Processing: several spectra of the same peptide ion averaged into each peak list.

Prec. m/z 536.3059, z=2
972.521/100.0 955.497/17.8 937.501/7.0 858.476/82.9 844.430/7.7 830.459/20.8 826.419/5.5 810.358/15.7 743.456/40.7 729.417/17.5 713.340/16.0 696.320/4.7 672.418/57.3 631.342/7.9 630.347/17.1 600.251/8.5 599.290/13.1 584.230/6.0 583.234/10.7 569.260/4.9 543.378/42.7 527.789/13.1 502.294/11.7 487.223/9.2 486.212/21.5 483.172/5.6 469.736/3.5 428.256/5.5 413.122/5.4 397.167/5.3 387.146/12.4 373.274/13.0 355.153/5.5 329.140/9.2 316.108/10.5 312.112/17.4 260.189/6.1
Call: VNDAEAVLLK (prob. 99%)
Modifications: none
Elemental formula: C47H82N12O16
Matched intensity: 65%
Bond coverage: 7 of 9
Fragment ions: b3-NH3 312.112, internal DAE 316.108, b3 329.140, y3 373.274, internal DAEA 387.146, p-NH3^2+ 527.789, y5 543.378, b6 600.251, y6 672.418, y7 743.456, y8 858.476, y9-NH3 955.497, y9 972.521

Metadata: Sampled organism(s): Zea mays. Fragmentation by CID.